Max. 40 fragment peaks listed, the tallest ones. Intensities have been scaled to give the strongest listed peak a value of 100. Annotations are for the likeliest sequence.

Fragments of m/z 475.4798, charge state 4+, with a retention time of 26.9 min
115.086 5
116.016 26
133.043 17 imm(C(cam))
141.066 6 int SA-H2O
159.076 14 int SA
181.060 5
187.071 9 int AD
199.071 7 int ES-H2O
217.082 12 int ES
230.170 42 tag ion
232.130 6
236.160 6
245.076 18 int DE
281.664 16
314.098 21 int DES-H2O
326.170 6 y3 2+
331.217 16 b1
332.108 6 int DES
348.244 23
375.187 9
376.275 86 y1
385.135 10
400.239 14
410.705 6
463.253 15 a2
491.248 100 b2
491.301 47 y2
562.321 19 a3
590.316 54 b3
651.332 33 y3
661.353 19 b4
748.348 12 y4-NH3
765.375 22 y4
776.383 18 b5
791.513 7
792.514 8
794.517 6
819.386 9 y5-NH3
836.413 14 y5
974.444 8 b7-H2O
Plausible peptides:
- [+229.1629]-TC[+57.0215]VADESAANC[+57.0215]DK[+229.1629]: near certain
Modifications: a TMT 6/10/11-plex tag on the N-terminus, carbamidomethylation on C2, carbamidomethylation on C11 and a TMT 6/10/11-plex tag on K13
Calculated mass: 1897.8916 Da
Precursor mass error: -0.8 ppm
Bonds covered: 10 of 12
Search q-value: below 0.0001
Protein match: Albumin (Alb, P07724)
Protein's organism: Mus musculus

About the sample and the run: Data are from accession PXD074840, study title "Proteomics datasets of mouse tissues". The specimen is from Mus musculus. The sample: strain: C57BL/6N; sex: male and female mixed in TMT set. Digestion protease: trypsin. Spectra were recorded on Orbitrap Exploris 240 using HCD fragmentation.